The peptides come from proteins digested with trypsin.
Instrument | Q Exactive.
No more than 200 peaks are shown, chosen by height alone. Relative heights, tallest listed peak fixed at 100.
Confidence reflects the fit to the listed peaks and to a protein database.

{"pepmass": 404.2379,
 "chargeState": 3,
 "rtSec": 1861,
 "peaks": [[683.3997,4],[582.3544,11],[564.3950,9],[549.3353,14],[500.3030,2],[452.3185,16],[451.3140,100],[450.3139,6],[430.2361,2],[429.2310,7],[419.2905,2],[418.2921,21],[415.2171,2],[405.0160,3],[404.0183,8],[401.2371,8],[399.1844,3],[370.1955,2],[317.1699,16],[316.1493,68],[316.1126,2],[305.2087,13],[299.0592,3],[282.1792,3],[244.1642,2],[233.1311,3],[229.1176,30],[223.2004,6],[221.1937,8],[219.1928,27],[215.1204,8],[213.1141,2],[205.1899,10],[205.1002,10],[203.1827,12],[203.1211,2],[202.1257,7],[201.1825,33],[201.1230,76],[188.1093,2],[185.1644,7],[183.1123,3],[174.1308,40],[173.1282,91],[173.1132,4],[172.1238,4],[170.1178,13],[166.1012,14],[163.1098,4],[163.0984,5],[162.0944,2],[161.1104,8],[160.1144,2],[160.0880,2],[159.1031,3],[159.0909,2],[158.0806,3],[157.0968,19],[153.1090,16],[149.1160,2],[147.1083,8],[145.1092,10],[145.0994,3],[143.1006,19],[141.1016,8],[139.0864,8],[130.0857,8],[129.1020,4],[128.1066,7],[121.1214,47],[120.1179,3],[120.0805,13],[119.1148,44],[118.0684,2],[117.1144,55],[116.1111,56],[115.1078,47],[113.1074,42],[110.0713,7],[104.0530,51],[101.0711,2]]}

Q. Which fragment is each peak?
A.
451.3140 → y1
582.3544 → y2
683.3997 → y3
201.1230 → b2
316.1493 → b3
429.2310 → b4
183.1123 → b2-H2O
173.1282 → a2
401.2371 → a4
229.1176 → LD internal
104.0530 → M immonium
305.2087 → intact tag
113.1074 → reporter ion
115.1078 → reporter ion
116.1111 → reporter ion
117.1144 → reporter ion
119.1148 → reporter ion
120.1179 → reporter ion
121.1214 → reporter ion
202.1257 → b2 13C
430.2361 → b4 13C
452.3185 → y1 13C

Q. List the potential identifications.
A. SLDLVTMK[iTRAQ8plex]
Estimated probability: 99%

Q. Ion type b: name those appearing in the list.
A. b2, b3 and b4.

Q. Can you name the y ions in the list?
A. y1, y2 and y3.